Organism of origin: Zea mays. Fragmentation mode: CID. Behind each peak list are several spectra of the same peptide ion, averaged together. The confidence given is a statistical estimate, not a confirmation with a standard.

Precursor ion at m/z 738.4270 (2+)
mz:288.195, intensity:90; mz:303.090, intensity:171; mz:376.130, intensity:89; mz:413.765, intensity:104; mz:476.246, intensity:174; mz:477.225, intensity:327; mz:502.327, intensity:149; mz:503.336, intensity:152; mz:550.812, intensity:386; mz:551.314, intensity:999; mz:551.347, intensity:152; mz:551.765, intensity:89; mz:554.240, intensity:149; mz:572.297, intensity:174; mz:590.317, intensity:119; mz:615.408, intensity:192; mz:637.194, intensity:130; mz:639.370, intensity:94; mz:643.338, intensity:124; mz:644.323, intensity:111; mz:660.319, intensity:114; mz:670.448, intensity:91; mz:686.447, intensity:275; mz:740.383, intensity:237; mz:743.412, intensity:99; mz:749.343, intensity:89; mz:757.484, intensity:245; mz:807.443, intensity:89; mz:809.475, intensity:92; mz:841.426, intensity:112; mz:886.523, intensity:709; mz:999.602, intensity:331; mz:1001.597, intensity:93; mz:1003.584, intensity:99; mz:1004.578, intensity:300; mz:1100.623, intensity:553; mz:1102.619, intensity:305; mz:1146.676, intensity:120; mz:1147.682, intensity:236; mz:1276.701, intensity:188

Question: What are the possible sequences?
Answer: SIEFLEAALTIIR
Chance of being right: 0.99

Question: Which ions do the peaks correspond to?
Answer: 288.195: y2, 477.225: b4, 502.327: y4, 572.297: b5-H2O, 590.317: b5, 615.408: y5, 686.447: y6, 757.484: y7, 886.523: y8, 999.602: y9, 1146.676: y10

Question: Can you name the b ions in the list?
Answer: b4 and b5.

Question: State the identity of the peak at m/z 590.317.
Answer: At m/z 590.317 the ion is b5, which denotes the first 5 residues (SIEFL), charge 1+.